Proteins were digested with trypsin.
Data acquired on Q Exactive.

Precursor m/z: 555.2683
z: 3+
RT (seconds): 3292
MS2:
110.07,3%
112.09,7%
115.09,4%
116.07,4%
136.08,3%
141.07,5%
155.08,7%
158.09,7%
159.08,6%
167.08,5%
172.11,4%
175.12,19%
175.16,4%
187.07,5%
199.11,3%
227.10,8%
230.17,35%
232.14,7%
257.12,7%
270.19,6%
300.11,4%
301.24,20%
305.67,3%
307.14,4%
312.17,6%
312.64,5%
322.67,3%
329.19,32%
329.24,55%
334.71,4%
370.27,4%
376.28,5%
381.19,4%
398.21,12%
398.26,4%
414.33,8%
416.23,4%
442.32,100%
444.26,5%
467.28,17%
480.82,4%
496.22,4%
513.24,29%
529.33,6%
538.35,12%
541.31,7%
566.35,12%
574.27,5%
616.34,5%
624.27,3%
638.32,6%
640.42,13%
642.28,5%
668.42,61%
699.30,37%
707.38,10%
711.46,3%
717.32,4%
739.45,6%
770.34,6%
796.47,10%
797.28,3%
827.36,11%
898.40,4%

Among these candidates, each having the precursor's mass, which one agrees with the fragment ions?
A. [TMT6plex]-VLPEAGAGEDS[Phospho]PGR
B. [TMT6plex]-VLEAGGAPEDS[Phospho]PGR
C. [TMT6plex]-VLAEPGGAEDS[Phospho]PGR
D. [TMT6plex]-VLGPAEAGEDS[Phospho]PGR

The answer is [TMT6plex]-VLPEAGAGEDS[Phospho]PGR, option A. How many b and y ions match? 9 for A, 5 for B, 7 for C and 7 for D.

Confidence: confident
Peak labels: 112.09 imm(R-17), 155.08 PG internal, 158.09 y1-17, 159.08 GE-28 internal, 175.12 y1, 187.07 GE internal, 199.11 PE-28 internal, 227.10 PE internal, 230.17 whole tag, 232.14 y2, 257.12 y5-98(2+), 301.24 a1, 312.17 y3-17, 329.19 y3, 329.24 b1, 398.21 y4-98, 414.33 a2, 442.32 b2, 513.24 y5-98, 640.42 a4, 642.28 y6-98, 668.42 b4, 699.30 y7-98, 711.46 a5, 739.45 b5, 770.34 y8-98, 796.47 b6, 797.28 y7, 827.36 y9-98, 898.40 y10-98